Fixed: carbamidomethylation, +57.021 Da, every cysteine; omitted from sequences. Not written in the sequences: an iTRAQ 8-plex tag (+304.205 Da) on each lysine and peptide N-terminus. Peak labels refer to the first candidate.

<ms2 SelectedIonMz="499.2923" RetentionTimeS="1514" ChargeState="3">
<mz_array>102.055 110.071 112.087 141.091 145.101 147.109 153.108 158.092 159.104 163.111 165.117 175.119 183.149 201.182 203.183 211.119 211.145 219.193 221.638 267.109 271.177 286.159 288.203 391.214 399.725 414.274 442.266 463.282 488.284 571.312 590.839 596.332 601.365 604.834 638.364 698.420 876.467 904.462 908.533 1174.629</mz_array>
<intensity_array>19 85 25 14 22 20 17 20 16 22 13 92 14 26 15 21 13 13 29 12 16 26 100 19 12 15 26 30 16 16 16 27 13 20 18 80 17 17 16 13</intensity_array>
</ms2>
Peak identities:
  102.06 imm E
  110.07 imm H
  112.09 imm R-NH3
  158.09 y1-NH3
  175.12 y1
  183.15 internal-PL-CO
  211.15 internal-PL
  221.64 b1^2
  271.18 y2-NH3
  286.16 b2^2
  288.20 y2
  391.21 b4-NH3^2
  399.73 b4^2
  414.27 a1
  442.27 b1
  463.28 y8^2
  488.28 y4
  571.31 b2
  596.33 b8-NH3^2
  601.37 y5
  604.83 b8^2
  698.42 y6
  908.53 y8-NH3
Potential peptides:
  HEARPLAELR (0.99)
PTMs: only the fixed ones
Formula: C58[13C]7H110N21[15N]O18
Theoretical neutral mass: 1494.8574 Da
Bond coverage: 7 of 9
Source protein: Protein PML (PML, A0A8C2P6G4)

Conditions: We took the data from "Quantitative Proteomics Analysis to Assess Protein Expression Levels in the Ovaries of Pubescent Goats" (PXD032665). The sample was sourced from Capra hircus. Experimental condition: strain: Anhui white goat; material: ovary; itraq mix: prepubertal and pubertal ovaries. Cleaved with trypsin. These spectra were measured on Q Exactive HF.